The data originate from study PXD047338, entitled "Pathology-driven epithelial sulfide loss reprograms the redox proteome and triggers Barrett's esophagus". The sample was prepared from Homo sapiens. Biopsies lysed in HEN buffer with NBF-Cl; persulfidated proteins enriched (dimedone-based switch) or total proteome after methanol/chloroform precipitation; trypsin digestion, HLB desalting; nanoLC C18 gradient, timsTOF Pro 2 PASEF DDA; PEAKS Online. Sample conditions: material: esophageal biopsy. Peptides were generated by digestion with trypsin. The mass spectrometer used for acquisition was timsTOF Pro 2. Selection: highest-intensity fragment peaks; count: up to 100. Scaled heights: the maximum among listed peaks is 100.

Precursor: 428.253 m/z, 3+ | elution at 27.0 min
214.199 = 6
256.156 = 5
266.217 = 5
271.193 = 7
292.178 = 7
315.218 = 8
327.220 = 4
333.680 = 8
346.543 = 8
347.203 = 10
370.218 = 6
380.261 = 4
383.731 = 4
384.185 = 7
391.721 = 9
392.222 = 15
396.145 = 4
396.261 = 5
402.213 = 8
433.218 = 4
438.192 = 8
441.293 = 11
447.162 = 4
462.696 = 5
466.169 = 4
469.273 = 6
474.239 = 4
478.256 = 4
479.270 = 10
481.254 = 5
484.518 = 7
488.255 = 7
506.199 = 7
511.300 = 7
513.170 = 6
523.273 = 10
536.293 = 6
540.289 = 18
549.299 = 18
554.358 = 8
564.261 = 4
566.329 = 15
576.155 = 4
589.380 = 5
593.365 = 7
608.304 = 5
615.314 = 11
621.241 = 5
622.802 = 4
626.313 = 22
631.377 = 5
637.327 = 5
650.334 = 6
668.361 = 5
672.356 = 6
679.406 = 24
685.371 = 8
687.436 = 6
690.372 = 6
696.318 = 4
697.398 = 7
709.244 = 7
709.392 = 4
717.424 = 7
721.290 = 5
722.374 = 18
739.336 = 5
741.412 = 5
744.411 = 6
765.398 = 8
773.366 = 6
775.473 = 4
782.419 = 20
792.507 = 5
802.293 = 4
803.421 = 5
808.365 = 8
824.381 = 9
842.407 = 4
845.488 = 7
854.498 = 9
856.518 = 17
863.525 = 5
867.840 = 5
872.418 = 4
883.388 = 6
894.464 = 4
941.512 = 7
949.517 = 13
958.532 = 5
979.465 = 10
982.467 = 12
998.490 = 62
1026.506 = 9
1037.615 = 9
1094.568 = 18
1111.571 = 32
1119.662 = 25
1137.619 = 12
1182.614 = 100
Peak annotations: a3 = 392.222 | b3-H2O = 402.213 | b4-NH3 = 474.239 | y4-NH3 = 549.299 | y4 = 566.329 | y5 = 679.406 | b6 = 717.424 | y6-NH3 = 775.473 | y6 = 792.507 | b7 = 845.488 | y7 = 863.525
Sequences that fit:
1) YKQALLQYKK - 0.90
Mods: none
Matched intensity: 12%
Backbone bonds with an ion: 5 of 9
Source protein: Peptidyl-prolyl cis-trans isomerase FKBP4 (FKBP4, Q02790)
Protein positions: 286-295
Taxon: Homo sapiens
Measured neutral mass: 1281.737 Da